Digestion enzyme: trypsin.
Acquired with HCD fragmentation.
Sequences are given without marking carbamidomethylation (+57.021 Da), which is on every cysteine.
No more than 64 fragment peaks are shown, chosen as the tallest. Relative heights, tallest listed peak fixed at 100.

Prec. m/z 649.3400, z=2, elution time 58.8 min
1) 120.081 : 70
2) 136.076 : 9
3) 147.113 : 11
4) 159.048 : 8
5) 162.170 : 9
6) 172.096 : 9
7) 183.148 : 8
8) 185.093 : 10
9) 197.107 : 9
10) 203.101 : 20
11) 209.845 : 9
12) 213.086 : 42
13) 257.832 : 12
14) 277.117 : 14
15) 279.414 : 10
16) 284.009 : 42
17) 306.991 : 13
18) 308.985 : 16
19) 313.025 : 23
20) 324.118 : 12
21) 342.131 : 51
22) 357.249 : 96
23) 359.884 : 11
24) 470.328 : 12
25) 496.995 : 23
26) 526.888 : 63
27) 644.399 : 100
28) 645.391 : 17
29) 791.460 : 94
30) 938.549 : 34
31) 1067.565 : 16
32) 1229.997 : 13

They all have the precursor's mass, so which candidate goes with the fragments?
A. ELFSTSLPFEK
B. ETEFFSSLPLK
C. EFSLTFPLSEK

The answer is B. The b and y ion matches total 1 for A, 7 for B and 2 for C.

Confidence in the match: 90%
Marked peaks: y1 147.113, y3 357.249, y4 470.328, y6 644.399, y7 791.460, y8 938.549, y9 1067.565, b2-H2O 213.086, b3-H2O 342.131, a2 203.101, internal EF 277.117, imm(F) 120.081